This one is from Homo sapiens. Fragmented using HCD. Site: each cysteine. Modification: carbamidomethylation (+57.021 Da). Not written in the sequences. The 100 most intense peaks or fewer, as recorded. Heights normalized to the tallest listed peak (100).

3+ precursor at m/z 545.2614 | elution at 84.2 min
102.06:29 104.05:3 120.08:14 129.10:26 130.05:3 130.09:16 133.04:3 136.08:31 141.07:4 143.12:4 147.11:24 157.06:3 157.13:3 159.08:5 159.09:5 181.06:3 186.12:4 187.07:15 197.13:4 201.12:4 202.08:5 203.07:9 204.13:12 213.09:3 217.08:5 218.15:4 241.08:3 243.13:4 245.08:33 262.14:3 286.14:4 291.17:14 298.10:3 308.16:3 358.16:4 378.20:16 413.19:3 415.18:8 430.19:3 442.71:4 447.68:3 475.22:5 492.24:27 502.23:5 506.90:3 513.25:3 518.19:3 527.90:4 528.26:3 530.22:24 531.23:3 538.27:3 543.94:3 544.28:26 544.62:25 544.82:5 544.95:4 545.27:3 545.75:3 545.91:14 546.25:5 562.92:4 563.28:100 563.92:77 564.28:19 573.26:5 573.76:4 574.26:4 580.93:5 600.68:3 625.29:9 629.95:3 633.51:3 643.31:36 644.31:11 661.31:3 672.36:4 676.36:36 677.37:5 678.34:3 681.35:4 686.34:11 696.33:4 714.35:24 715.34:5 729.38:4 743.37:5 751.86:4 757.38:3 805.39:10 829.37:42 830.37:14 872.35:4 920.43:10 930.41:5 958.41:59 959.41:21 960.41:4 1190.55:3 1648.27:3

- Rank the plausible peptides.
  1. ERDELADEIANSSGK	near certain

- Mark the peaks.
  563.28 y6, 958.41 b8, 829.37 b7, 643.31 b5, 676.36 y7, 245.08 internal DE, 102.06 a1, 492.24 y5, 129.10 y1-H2O, 530.22 b4, 147.11 y1, 714.35 b6, 959.41 b8+i, 564.28 y6+i, 378.20 y4, 130.09 y1-NH3, 187.07 internal AD, 291.17 y3, 830.37 b7+i, 204.13 y2, 644.31 b5+i, 686.34 a6, 920.43 y9, 625.29 b5-H2O, 415.18 b7(2+), 677.37 y7+i, 217.08 internal DE-CO, 202.08 internal NS, 159.08 internal AD-CO, 475.22 y5-NH3, 502.23 a4, 358.16 internal DEL, 186.12 y2-H2O, 696.33 b6-H2O, 243.13 internal EL

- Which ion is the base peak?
  m/z 563.28, ion y6, the last 6 residues (ANSSGK), charge 1+.

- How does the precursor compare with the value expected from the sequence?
  The m/z calculates to 545.2603, so the error is +2.0 ppm.

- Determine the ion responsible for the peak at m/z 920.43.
  The annotation at m/z 920.43 is y9, which stands for the last 9 residues (DEIANSSGK), charge 1+.

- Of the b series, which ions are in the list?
  b4, b5, b6, b7 and b8.